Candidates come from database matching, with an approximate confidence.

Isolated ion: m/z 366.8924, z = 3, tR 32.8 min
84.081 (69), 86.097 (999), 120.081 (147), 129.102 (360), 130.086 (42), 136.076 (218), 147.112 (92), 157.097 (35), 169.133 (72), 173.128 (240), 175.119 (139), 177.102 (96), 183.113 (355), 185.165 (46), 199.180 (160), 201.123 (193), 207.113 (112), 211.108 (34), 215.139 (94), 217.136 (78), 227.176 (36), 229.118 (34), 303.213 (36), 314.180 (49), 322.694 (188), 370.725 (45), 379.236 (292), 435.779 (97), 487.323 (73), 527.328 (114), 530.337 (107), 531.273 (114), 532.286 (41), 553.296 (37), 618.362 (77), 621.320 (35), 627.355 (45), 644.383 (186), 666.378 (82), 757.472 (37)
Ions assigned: y1 +R 175.12, y2 +K 303.21, y4 +NI 530.34, y5 +N 644.38, y5(2+) 322.69, y6 +L 757.47, y6(2+) 379.24, y7(2+) +L 435.78, b2 +EV 229.12, y5-17 627.36, y5-17(2+) 314.18, y6-17(2+) 370.73, b2-18 211.11, a2 201.12, internal-LL-28 199.18, internal-LL 227.18, imm K-17 84.08, imm L/I 86.10
Rank 1: EVLLNNIKR [very strong, 99%]
Mods: none
Calculated monoisotopic mass: 1097.6557 Da
Precursor mass error: -0.3 ppm
Explained intensity: 52%
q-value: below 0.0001
Protein: Eukaryotic translation initiation factor 2 subunit 1 (100119627, A0A7M7G423)
Residues: 173-181
Precursor neutral mass: 1097.655 Da
Residues whose order the peaks leave open: E1-V2, N6-I7

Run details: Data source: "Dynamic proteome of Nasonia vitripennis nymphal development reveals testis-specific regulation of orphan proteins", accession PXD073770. Organism of origin: Nasonia vitripennis. Protein digestion was performed with trypsin. Instrument used: Q Exactive HF.